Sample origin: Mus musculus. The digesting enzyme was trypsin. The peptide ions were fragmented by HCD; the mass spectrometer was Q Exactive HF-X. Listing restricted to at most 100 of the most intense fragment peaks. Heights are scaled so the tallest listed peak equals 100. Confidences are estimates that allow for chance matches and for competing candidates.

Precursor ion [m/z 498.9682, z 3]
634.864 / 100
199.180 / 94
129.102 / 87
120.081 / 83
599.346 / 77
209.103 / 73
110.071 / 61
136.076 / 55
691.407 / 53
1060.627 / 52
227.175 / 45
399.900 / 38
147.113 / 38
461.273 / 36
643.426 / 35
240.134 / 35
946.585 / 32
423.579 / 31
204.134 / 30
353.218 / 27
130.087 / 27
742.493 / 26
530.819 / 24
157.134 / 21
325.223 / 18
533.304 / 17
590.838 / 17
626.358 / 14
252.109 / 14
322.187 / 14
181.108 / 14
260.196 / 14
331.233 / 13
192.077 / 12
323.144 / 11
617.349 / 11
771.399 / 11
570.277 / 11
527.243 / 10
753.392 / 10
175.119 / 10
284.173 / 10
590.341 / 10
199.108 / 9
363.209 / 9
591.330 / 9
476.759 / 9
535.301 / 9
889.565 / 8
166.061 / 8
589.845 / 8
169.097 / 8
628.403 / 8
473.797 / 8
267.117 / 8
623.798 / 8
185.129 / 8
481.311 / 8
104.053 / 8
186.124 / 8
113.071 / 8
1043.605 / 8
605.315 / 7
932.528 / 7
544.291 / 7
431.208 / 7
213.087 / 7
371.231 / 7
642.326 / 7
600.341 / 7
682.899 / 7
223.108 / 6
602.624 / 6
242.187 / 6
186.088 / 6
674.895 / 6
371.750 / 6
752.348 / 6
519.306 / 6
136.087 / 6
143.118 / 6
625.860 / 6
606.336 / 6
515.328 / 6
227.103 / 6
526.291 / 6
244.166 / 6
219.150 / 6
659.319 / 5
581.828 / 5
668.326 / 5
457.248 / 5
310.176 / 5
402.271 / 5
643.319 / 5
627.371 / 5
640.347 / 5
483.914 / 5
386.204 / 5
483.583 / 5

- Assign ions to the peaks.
  147.113 -> y1+, 204.134 -> y2+, 643.426 -> y6+, 742.493 -> y7+, 371.750 -> y7++, 889.565 -> y8+, 946.585 -> y9+, 473.797 -> y9++, 1060.627 -> y10+, 530.819 -> y10++, 599.346 -> y11++, 399.900 -> y11+++, 634.864 -> y12++, 423.579 -> y12+++, 691.407 -> y13++, 461.273 -> y13+++, 227.175 -> b2+, 606.336 -> b6+, 533.304 -> b10++, 589.845 -> b11++, 674.895 -> b13++, 129.102 -> y1-H2O+, 130.087 -> y1-NH3+, 186.124 -> y2-H2O+, 1043.605 -> y10-NH3+, 590.838 -> y11-NH3++, 626.358 -> y12-NH3++, 682.899 -> y13-NH3++, 199.180 -> a2+, 157.134 -> LA-CO internal, 181.108 -> AH-CO internal, 185.129 -> LA internal, 209.103 -> AH internal, 252.109 -> HN internal, 322.187 -> LAH internal, 323.144 -> AHN internal, 110.071 -> imm H, 120.081 -> imm F, 590.341 -> b11++ M+1

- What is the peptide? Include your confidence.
  1. ILAHNGFVGRLIGK (almost certain)